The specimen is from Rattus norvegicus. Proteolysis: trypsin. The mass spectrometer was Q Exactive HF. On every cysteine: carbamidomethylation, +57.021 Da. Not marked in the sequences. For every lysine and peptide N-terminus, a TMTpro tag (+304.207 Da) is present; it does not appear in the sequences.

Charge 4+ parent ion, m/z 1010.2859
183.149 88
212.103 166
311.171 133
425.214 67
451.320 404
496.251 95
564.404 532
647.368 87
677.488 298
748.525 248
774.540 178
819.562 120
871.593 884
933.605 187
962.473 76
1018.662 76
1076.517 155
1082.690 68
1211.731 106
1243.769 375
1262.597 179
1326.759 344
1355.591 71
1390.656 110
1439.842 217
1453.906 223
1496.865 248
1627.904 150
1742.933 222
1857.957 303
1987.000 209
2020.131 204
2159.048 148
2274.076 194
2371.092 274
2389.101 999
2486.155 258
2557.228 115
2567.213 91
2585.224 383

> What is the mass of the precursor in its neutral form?
By the relation M = (m/z − 1.00728) × 4, M is 4037.114 Da.

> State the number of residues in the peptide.
Number of residues: 29.

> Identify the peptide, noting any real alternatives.
KTMLEDLGMDDEGDDDPVPLPNVNAAILK
Match probability: 99%

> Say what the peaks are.
212.103 → int(PN)
311.171 → int(PNV)
425.214 → int(PNVN)
451.320 → y1
496.251 → int(PNVNA)
564.404 → y2
677.488 → y3
748.525 → y4
819.562 → y5
933.605 → y6
1082.690 → b4
1211.731 → b5
1243.769 → y9
1326.759 → b6
1439.842 → b7
1453.906 → y11
1496.865 → b8
1627.904 → b9
1742.933 → b10
1857.957 → b11
1987.000 → b12
2159.048 → b14
2274.076 → b15
2371.092 → b16-H2O
2389.101 → b16
2486.155 → b17
2557.228 → a18
2567.213 → b18-H2O
2585.224 → b18